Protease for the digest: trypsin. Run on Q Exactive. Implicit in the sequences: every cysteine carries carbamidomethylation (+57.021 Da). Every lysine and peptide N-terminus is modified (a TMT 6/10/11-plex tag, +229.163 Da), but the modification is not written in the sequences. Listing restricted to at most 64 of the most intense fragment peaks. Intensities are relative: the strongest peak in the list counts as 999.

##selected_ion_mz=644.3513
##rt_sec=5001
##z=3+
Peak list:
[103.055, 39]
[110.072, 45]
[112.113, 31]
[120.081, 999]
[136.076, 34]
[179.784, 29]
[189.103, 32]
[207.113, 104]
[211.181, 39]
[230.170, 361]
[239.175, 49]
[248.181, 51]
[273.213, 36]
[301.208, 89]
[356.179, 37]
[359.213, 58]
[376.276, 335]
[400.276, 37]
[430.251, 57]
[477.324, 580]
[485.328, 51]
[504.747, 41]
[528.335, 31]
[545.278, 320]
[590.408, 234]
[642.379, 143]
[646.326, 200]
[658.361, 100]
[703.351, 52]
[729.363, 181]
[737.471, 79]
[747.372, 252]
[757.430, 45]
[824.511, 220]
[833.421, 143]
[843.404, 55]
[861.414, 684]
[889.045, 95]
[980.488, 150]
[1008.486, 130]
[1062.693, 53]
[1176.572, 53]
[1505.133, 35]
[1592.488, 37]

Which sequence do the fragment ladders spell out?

Precursor m/z 644.3513 at 3+ works out to 1930.032 Da neutral mass.

y ions read from the C-terminal end; the starting point is water plus a proton (19.018):
y1 376.276: +357.258 = K(+229.16)
y2 477.324: +101.048 = T
y3 590.408: +113.084 = L/I
y4 737.471: +147.063 = F
y5 824.511: +87.040 = S
From the final y ion to the whole peptide (MH+): 1106.53 = a gap, not read here

b ions: N-terminus first, starting mass one proton (1.007):
b1 359.213: +358.206 = E with the terminal +229.16
b2 430.251: +71.038 = A
b3 545.278: +115.027 = D
b4 646.326: +101.048 = T
b5 747.372: +101.046 = T
b6 861.414: +114.042 = N
b7 1008.486: +147.072 = F

From b 1008.486, y 824.511 and the neutral mass: 99.05 = V

We match the spectrum to EADTTNFVSFITK, calculated mass 1930.045 Da. The ladders do not distinguish L from I.

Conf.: 99%
Labelled peaks: 120.081 imm(F), 230.170 intact tag, 359.213 b(1), 376.276 y(1), 430.251 b(2), 477.324 y(2), 545.278 b(3), 590.408 y(3), 646.326 b(4), 729.363 b(5)-H2O, 737.471 y(4), 747.372 b(5), 824.511 y(5), 833.421 a(6), 843.404 b(6)-H2O, 861.414 b(6), 980.488 a(7), 1008.486 b(7), 1176.572 b(9)-H2O